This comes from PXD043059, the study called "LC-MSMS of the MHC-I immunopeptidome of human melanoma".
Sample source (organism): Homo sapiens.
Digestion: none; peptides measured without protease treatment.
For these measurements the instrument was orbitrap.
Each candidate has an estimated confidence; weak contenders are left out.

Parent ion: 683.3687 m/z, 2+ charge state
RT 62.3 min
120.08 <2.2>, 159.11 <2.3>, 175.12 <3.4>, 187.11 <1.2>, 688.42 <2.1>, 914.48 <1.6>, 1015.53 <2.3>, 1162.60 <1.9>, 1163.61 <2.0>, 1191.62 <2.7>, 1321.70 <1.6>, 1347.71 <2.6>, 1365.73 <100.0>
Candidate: SVFTNERFPLR
Confidence: good, 90%
Calculated mass: 1364.7201 Da
Matched intensity: 97%
Cleavages seen: 3 of 10
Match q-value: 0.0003
Species: Homo sapiens
Measured neutral mass: 1364.723 Da
Fragment ions: 175.12 y1; 688.42 y5; 187.11 b2; 1191.62 b10; 914.48 y7-NH3; 1015.53 y8-NH3; 1162.60 y9-NH3; 159.11 a2; 1163.61 a10; 1365.73 precursor; 120.08 immonium F